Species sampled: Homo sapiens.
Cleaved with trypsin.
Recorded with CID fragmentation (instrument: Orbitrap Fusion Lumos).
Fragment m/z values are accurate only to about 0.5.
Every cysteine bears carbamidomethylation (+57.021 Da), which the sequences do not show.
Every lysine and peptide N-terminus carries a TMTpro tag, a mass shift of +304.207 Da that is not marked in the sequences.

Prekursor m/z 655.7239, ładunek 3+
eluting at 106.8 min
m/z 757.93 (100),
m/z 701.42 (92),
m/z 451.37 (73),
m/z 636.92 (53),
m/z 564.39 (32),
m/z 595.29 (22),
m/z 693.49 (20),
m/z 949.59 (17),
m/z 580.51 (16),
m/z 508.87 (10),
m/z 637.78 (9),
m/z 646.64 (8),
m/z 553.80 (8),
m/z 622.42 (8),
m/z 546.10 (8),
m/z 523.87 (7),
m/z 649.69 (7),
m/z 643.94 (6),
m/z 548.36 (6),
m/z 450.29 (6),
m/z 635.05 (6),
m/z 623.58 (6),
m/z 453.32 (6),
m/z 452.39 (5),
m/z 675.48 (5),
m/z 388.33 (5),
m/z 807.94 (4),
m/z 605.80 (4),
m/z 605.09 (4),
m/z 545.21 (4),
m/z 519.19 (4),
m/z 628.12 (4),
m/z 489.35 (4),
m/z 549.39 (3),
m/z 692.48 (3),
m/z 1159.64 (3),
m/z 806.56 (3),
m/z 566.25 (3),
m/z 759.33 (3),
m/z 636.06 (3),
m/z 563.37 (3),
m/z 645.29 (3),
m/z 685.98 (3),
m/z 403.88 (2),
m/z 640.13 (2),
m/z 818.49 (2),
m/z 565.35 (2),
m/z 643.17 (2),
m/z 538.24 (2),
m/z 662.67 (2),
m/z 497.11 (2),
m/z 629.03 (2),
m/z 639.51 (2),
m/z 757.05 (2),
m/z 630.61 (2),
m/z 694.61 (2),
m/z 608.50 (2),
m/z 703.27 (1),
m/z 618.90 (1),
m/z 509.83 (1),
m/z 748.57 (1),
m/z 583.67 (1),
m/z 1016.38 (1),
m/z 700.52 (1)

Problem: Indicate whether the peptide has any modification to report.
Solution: Negative.

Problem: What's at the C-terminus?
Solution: K, that is, lysine.

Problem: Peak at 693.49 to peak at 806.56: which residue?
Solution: The interval measures 113.07 and matches leucine or isoleucine (L/I), residue mass 113.08.

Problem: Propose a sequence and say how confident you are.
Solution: LTPSDMPLLELK
Estimated confidence: confident
Alternative assignments: none

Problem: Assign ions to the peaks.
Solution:
b11^2+ 757.93
b10^2+ 701.42
y1 451.37
b9^2+ 636.92
y2 564.39
y3 693.49
b6 949.59
b8^2+ 580.51
y6^2+ 508.87
b7^2+ 523.87
y1 M+1 452.39
b8 1159.64
y4 806.56
b5 818.49
y2 M+1 565.35
y3 M+1 694.61

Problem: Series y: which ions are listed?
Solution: y1, y2, y3, y4 and y6.